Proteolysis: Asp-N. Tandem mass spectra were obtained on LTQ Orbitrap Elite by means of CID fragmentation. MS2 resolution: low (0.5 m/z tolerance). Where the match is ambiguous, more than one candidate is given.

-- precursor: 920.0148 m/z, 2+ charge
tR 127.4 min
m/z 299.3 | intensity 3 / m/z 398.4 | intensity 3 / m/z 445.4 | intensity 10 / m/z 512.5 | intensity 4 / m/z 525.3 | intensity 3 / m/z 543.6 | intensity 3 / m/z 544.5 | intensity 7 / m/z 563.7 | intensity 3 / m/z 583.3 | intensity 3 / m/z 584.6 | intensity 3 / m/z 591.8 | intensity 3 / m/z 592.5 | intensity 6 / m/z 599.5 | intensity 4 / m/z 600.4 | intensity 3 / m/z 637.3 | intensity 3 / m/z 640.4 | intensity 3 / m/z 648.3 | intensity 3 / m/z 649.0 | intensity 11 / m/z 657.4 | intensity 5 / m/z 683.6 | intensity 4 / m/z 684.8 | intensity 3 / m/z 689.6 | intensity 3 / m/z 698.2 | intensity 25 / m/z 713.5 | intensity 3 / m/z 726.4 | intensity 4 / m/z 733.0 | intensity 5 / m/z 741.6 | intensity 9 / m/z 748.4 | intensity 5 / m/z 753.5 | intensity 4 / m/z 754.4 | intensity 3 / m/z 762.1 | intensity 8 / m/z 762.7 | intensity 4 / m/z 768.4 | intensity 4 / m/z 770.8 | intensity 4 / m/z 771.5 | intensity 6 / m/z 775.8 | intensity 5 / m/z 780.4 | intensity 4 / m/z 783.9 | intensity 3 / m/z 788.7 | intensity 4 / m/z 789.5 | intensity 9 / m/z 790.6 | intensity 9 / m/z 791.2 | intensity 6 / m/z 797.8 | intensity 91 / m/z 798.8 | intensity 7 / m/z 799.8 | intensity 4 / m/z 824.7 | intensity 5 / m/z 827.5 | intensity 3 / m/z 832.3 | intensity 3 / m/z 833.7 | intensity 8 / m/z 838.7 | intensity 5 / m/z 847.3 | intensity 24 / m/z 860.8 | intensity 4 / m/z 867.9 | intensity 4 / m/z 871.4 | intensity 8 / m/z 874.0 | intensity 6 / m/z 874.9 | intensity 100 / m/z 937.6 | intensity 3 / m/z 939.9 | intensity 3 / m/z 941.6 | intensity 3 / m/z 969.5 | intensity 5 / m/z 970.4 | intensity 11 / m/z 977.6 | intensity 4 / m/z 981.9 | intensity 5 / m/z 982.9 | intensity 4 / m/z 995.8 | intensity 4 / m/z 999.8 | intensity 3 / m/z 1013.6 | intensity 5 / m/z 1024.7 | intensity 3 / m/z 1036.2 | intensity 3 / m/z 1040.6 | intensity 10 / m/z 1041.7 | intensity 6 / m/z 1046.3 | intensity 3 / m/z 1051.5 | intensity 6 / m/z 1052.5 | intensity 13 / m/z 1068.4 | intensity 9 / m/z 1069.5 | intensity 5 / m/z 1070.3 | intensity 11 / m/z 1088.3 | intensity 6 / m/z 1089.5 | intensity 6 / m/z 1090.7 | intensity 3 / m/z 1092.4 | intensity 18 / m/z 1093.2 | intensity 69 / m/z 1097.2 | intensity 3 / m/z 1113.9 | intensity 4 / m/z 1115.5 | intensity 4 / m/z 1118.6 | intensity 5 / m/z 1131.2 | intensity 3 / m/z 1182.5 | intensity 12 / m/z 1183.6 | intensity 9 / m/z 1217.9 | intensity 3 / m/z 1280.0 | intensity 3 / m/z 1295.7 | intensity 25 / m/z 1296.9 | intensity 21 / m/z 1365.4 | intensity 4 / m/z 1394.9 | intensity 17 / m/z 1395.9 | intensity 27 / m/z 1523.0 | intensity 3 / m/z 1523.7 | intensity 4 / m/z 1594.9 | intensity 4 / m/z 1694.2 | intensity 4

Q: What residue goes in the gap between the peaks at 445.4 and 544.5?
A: The gap equals 99.1 and corresponds to valine (V), which has a residue mass of 99.1.

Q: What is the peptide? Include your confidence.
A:
1. DLQLKNDLELLVQAVQ, 0.99

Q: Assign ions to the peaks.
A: 797.8: b14^2, 1295.7: b11, 698.2: b12^2, 847.3: b15^2, 1296.9: b11 isotope, 1394.9: b12, 1052.5: b9-NH3, 1182.5: b10, 445.4: y4, 1183.6: b10 isotope, 762.1: b13^2, 544.5: y5, 1051.5: b9-H2O, 657.4: y6, 827.5: b7, 640.4: y6-NH3, 299.3: y3-H2O, 1523.0: b13

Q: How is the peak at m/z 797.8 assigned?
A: m/z 797.8 is assigned as b14^2, that is, the first 14 residues (DLQLKNDLELLVQA), charge 2+.

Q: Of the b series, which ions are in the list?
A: b7, b10, b11, b12, b13, b14 and b15.